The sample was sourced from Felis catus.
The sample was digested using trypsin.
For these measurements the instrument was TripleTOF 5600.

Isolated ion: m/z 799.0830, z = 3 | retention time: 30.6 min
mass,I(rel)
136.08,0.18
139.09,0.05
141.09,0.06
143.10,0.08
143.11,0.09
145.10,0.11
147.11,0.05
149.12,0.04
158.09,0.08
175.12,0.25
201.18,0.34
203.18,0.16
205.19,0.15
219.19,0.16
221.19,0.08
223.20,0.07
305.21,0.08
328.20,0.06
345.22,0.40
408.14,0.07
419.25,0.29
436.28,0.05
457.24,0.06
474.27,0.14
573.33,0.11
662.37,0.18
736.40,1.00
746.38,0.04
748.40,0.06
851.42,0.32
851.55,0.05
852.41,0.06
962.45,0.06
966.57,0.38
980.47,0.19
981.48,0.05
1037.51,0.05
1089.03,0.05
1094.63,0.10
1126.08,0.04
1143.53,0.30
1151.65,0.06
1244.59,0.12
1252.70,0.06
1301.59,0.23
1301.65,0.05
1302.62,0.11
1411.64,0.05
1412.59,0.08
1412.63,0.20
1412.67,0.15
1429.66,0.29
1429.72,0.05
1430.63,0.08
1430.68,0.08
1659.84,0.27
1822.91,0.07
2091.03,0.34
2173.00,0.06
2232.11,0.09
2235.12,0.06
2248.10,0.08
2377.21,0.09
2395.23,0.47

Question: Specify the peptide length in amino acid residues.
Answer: Length: 15 residues.

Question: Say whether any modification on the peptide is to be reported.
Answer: Yes. Modification(s): an iTRAQ 8-plex tag on the N-terminus and an iTRAQ 8-plex tag on K2.

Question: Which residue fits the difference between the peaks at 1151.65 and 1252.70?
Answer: The spacing comes out at 101.05. That corresponds to threonine (T), residue mass 101.05.

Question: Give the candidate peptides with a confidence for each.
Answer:
1. (+304.21)-NK(+304.21)DQGTYEDYVEGLR (0.99)

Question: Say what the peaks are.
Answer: 175.12 -> y1, 345.22 -> y3, 474.27 -> y4, 573.33 -> y5, 736.40 -> y6, 851.42 -> y7, 980.47 -> y8, 1143.53 -> y9, 1244.59 -> y10, 1301.59 -> y11, 1429.66 -> y12, 419.25 -> b1, 851.55 -> b2, 966.57 -> b3, 1094.63 -> b4, 1151.65 -> b5, 1252.70 -> b6, 1659.84 -> b9, 1822.91 -> b10, 158.09 -> y1-NH3, 328.20 -> y3-NH3, 457.24 -> y4-NH3, 962.45 -> y8-H2O, 1411.64 -> y12-H2O, 1412.63 -> y12-NH3, 2091.03 -> b13-NH3, 2395.23 -> precursor, 408.14 -> internal YED, 136.08 -> Y immonium